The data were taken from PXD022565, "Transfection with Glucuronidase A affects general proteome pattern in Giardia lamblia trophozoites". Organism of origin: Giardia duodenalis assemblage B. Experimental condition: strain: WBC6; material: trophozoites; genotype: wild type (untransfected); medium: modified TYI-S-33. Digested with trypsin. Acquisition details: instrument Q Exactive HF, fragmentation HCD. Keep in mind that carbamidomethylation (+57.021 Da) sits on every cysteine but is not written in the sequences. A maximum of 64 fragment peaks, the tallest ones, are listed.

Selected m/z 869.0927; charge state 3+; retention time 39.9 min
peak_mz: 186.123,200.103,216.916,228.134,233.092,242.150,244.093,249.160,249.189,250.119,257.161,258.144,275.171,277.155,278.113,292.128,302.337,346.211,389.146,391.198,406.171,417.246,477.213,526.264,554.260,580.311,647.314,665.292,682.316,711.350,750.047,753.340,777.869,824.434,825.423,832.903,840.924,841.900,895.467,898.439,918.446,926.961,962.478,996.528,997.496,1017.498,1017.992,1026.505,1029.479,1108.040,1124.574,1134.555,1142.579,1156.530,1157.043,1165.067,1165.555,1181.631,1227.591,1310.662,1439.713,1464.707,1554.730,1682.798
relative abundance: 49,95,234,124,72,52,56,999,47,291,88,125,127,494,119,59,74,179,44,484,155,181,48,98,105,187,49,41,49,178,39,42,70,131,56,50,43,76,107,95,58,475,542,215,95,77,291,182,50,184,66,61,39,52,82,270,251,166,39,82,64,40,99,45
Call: YLNYQAGLQDEEGKTALMYAAQK (0.99)
Formula: C115H177N29O38S
Theoretical neutral mass: 2604.2530 Da
Precursor mass error: +1.3 ppm
Explained intensity: 85%
Measured neutral mass: 2604.256 Da
Order not shown by the fragments: Y1-L2, G13-K14, Q22-K23
Peak assignments: internal-GK = 186.123, internal-QA = 200.103, internal-LN = 228.134, internal-LQ = 242.150, internal-QD = 244.093, a2 = 249.160, internal-NY-CO = 250.119, y2-H2O = 257.161, y2-NH3 = 258.144, y2 = 275.171, b2 = 277.155, internal-NY = 278.113, internal-YQ = 292.128, y3 = 346.211, b3 = 391.198, internal-NYQ = 406.171, y4 = 417.246, a4 = 526.264, b4 = 554.260, y5 = 580.311, b5-NH3 = 665.292, b5 = 682.316, y6 = 711.350, y14(2+) = 777.869, y7 = 824.434, y15-H2O(2+) = 832.903, y15(2+) = 841.900, y8 = 895.467, y16(2+) = 898.439, y17-NH3(2+) = 918.446, y17(2+) = 926.961, y18(2+) = 962.478, y9 = 996.528, y19-H2O(2+) = 1017.498, y19-NH3(2+) = 1017.992, y19(2+) = 1026.505, y20(2+) = 1108.040, y21-NH3(2+) = 1156.530, b21-H2O(2+) = 1157.043, y21(2+) = 1165.067, y11 = 1181.631, y12 = 1310.662, y13 = 1439.713, y14 = 1554.730, y15 = 1682.798